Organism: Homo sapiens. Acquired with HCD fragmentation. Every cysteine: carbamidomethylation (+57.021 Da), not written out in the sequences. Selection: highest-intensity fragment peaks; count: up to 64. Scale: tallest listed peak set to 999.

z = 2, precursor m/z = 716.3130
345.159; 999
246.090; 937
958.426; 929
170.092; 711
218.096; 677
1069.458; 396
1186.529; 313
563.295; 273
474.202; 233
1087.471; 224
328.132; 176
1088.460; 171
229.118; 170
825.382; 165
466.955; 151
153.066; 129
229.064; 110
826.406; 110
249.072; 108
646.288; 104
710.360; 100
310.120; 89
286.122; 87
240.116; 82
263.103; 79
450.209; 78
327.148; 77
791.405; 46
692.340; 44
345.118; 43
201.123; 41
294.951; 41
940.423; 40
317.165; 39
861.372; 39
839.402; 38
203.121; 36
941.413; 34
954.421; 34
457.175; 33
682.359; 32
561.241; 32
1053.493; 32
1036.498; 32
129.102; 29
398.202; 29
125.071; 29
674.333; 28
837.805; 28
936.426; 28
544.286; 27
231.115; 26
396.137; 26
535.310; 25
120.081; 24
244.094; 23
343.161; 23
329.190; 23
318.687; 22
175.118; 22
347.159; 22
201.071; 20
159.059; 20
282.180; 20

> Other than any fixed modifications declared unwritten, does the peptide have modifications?
No.

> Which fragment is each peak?
F immonium at 120.081, int(VE-CO) at 201.123, int(MV-CO) at 203.121, a2 at 218.096, b2-NH3 at 229.064, int(VE) at 229.118, int(MV) at 231.115, b2 at 246.090, y2 at 249.072, int(FD) at 263.103, a3 at 317.165, b3-H2O at 327.148, b3-NH3 at 328.132, b3 at 345.159, y3 at 396.137, int(PSQH) at 450.209, b4-NH3 at 457.175, b4 at 474.202, int(PSQHI) at 563.295, y5 at 646.288, int(PSQHIF) at 710.360, y7 at 861.372, y8-H2O at 940.423, y8 at 958.426, y9-H2O at 1069.458, y9 at 1087.471, y10 at 1186.529

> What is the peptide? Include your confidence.
NMVEPSQHIFDD [99%]

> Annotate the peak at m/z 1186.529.
At m/z 1186.529 the ion is y10, which denotes the last 10 residues (VEPSQHIFDD), charge 1+.

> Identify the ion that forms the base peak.
m/z 345.159, ion b3, the first 3 residues (NMV), charge 1+.

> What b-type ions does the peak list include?
b2, b3 and b4.

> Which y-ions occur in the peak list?
y2, y3, y5, y7, y8, y9 and y10.